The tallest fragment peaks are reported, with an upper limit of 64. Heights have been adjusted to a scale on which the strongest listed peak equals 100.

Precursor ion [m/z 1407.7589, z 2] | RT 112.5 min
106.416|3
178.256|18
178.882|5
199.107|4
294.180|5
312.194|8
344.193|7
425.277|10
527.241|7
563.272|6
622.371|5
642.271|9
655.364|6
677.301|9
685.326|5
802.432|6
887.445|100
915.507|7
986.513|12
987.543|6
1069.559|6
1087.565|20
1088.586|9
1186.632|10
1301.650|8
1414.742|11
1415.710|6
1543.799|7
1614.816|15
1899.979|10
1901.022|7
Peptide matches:
  FTLEPTLIATLAELDVTVPINSDDVK (90%)
PTMs: none
Chemical formula: C127H208N28O43
Theoretical neutral mass: 2813.4950 Da
Mass error: +2.9 ppm
Intensity explained: 80%
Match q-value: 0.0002
Order taken from the database: F1-L7, A9-L11, P19-I20, S22-K26
What each peak is: 199.11 -> int. PT, 294.18 -> int. PTL-H2O, 312.19 -> int. PTL, 344.19 -> b3-H2O, 425.28 -> int. PTLI, 527.24 -> int. PINSD, 563.27 -> y5, 642.27 -> int. PINSDD, 677.30 -> y6, 802.43 -> b7, 887.45 -> y8, 915.51 -> b8, 986.51 -> y9, 1069.56 -> y10-H2O, 1087.57 -> y10, 1186.63 -> y11, 1301.65 -> y12, 1414.74 -> y13, 1543.80 -> y14, 1614.82 -> y15, 1899.98 -> y18

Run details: Experimental condition: organism: Saccharomyces cerevisiae. The peptides result from digestion with trypsin. Ions fragmented via HCD.